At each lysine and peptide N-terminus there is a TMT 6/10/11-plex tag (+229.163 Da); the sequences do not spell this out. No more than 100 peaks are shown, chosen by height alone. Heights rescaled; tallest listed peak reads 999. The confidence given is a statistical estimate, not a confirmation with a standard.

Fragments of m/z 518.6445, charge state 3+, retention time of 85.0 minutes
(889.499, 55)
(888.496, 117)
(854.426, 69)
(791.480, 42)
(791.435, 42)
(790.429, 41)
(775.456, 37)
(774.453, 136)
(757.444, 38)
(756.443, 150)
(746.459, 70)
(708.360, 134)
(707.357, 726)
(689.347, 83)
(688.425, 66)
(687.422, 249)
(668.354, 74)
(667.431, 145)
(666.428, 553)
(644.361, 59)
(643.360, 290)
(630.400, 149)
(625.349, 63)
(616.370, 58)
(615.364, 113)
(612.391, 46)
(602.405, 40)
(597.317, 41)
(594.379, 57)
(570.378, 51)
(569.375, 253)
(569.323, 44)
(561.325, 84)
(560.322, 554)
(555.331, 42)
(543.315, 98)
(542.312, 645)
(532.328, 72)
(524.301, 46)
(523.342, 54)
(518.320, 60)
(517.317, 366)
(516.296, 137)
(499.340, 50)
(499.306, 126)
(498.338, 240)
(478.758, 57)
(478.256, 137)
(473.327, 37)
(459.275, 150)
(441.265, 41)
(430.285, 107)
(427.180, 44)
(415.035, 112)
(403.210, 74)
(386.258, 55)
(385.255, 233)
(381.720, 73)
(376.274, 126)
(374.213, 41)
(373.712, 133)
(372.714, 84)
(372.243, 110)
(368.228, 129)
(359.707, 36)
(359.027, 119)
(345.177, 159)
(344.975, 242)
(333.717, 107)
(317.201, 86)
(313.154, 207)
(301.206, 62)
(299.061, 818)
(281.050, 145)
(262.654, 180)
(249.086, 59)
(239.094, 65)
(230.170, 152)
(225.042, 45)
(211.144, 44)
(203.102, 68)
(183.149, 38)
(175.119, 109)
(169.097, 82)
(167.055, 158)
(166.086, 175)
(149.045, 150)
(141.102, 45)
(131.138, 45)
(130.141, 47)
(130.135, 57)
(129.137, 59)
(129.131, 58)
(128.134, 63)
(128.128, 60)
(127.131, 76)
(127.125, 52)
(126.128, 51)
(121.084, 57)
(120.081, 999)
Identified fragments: y6+ (666.43), y5+ (569.38), b5+ (687.42), y4+ (498.34), y3+ (385.26), internal SLGS (345.18), cleaved tag (230.17), b6-H2O+ (756.44), b4+ (630.40), y6+ isotope (667.43), b6+ (774.45), y3-NH3+ (368.23), b3-H2O+ (499.31), b7+ (888.50), y1+ (175.12), y6++ (333.72), b2+ (430.29), b1+ (317.20), reporter (127.13), a6+ (746.46), b5+ isotope (688.43), reporter (128.13), reporter (128.13), reporter (129.14), reporter (129.13), reporter (130.14), b7+ isotope (889.50), y3+ isotope (386.26), reporter (127.13), reporter (126.13), y5+ isotope (570.38), y4+ isotope (499.34), reporter (130.14), b4-H2O+ (612.39), reporter (131.14), a4+ (602.41), b6-H2O+ isotope (757.44), b6+ isotope (775.46)
Best match: SISLGSNPALPLR
Match confidence: 99%
Competing matches: n/a
Mods: only the fixed ones
Calculated mass: 1552.9140 Da
Error: -1.5 ppm
Bonds covered: 10 of 12
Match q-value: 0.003
From protein: Hyperkinetic, isoform M (Hk, M9PHI0)
Position in protein: 182-194
Protein's organism: Drosophila melanogaster
Observed mass: 1552.912 Da
Residues the ladder does not order: S3-L4, P11-L12

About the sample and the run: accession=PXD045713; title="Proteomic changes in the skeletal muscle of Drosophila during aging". Species of origin: Drosophila melanogaster. Sample conditions: run type: fraction series; strain: w1118; material: thorax (skeletal muscle), male; mixed conditions: age 1 week and 8 weeks; fraction: 2. Peptides were produced with trypsin as the protease. Recorded with HCD fragmentation (instrument: Orbitrap Fusion).